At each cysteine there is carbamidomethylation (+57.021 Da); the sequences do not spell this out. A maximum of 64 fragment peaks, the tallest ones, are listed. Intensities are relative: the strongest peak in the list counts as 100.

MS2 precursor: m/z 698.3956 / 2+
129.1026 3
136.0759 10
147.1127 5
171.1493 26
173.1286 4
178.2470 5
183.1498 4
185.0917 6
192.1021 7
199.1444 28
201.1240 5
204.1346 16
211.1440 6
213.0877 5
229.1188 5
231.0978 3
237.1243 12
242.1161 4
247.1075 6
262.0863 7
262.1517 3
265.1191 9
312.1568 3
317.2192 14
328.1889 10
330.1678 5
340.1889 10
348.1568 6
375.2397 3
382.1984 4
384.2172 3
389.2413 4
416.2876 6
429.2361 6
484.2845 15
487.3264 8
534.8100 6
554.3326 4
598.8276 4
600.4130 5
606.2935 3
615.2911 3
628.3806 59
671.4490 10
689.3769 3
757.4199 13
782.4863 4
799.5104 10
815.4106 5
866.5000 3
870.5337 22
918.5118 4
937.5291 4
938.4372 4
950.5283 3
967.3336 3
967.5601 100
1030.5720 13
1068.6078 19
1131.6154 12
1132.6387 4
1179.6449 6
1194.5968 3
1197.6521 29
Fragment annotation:
967.5601  y9
628.3806  y6
1197.6521  y11
199.1444  b2
171.1493  a2
1068.6078  y10
484.2845  y9^2
757.4199  y7
328.1889  b3
340.1889  PLE internal
1179.6449  y11-H2O
534.8100  y10^2
429.2361  b4
211.1440  PL internal
201.1240  IS internal
213.0877  ET-H2O internal
330.1678  VET internal
229.1188  VE internal
183.1498  PL-CO internal
173.1286  IS-CO internal
375.2397  y3
231.0978  ET internal
312.1568  VET-H2O internal
950.5283  y9-NH3
262.1517  y2
Match: VVETPLEPGVISR
Confidence: confident
Formula: C62H106N16O20
Error: -0.2 ppm
Share of listed intensity explained: 59%
Bonds covered: 7 of 12
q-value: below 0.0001
From protein: Zasp-like motif domain-containing protein (pqn-22, H2KZA3)
Location: 1133-1145
Measured neutral mass: 1394.777 Da
Looks chimeric with: YTTCAQALAVIGK [z=2] - y1 147.1127, y2 204.1346, b2 265.1191, y3 317.2192, y4 416.2876, y5 487.3264, y6 600.4130, y7 671.4490, y8 799.5104, y10 1030.5720

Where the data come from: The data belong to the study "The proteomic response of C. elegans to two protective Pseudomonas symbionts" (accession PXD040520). Species of origin: Caenorhabditis elegans. Experimental condition: material: whole body; genotype: wild type; treatment: Pseudomonas lurida MYb11; time: 12 h post L4 (young adult); medium: peptone-free medium plates. Digestion was done with trypsin. Precursors were fragmented using HCD; instrument: Orbitrap Fusion Lumos.